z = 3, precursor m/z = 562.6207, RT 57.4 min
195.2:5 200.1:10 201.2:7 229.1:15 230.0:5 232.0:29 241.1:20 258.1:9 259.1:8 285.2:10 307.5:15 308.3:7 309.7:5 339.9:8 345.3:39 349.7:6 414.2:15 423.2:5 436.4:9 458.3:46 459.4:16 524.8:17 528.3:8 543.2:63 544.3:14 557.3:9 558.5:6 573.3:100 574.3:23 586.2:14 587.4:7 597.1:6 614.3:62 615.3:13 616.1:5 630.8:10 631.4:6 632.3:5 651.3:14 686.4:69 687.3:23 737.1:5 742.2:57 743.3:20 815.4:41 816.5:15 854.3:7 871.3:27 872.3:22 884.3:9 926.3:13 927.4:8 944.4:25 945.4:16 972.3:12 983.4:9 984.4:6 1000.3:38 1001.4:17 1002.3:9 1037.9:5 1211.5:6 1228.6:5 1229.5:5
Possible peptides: {"RQEEAQEELDLLGR": "99%"}
PTMs: none
Chemical formula: C69H116N22O27
Mass error: +1.3 ppm
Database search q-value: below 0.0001
Protein match: Uncharacterized protein (HMPREF0389_01295, D6GT57)
Position in protein: 21-34
Protein's organism: Filifactor alocis
Precursor neutral mass: 1684.840 Da
Order not fixed by the main ion series: R1-Q2, G13-R14
Matched peaks: {"y2": 232.0, "b2": 285.2, "b5^2": 307.5, "y3": 345.3, "b3": 414.2, "b7^2": 436.4, "y4": 458.3, "y4 M+1": 459.4, "b4": 543.2, "b4 M+1": 544.3, "b9^2": 557.3, "y5": 573.3, "y5 M+1": 574.3, "a5": 586.2, "b5-NH3": 597.1, "b5": 614.3, "b5 M+1": 615.3, "y6": 686.4, "y6 M+1": 687.3, "b6": 742.2, "b6 M+1": 743.3, "y7": 815.4, "y7 M+1": 816.5, "b7-NH3": 854.3, "b7": 871.3, "y8": 944.4, "y8 M+1": 945.4, "b8": 1000.3, "b8 M+1": 1001.4, "b10-NH3": 1211.5, "b10": 1228.6}

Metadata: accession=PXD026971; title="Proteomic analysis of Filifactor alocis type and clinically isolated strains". Sample from Filifactor alocis. Plate-grown cells (FAA, anaerobic, 3 days) suspended in PBS, digested with PreOmics iST kit; nano-LC C18 (EASY-Spray) 110 min gradient, Orbitrap Fusion DDA, HCD ion trap MS/MS; pooled reference sample for Progenesis label-free quantification. Recorded for this sample: material: cells; medium: fastidious anaerobe agar; time: 3 days; extract: tryptic digest (PreOmics iST). Digestion: trypsin. Tandem mass spectra were obtained on Orbitrap Fusion by means of HCD fragmentation. Low-resolution MS/MS; allow 0.5 m/z on fragment masses.